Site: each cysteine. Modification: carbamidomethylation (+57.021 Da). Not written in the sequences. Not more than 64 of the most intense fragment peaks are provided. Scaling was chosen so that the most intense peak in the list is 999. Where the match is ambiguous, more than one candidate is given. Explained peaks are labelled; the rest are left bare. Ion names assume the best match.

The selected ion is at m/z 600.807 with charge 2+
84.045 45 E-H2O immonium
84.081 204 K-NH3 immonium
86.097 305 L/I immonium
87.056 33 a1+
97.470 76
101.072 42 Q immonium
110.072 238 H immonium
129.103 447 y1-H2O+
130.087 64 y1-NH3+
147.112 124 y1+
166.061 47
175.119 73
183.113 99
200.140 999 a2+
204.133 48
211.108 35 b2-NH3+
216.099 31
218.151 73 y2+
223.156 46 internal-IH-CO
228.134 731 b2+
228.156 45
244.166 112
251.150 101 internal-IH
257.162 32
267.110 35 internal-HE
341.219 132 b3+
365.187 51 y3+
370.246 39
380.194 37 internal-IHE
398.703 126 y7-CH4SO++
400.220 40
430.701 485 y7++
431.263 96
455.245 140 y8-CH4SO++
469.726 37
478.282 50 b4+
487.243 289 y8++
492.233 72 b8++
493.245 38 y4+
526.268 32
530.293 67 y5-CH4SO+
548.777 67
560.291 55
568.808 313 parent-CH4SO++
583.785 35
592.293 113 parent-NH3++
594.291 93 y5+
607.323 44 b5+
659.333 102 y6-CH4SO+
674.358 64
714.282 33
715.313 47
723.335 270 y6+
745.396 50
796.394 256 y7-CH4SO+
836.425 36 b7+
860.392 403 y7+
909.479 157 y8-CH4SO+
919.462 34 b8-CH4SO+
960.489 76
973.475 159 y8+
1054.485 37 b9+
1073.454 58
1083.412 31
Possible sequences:
#1 NIIHETQM[Oxidation]AK (confident)
PTMs: oxidation on M8
Formula: C50H85N15O17S
Share of listed intensity explained: 84%
Observed mass: 1199.599 Da
Order not fixed by the main ion series: N1-I2

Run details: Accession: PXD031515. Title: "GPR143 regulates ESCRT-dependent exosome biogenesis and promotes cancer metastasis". Sample origin: Homo sapiens. MS/MS acquired on Q Exactive.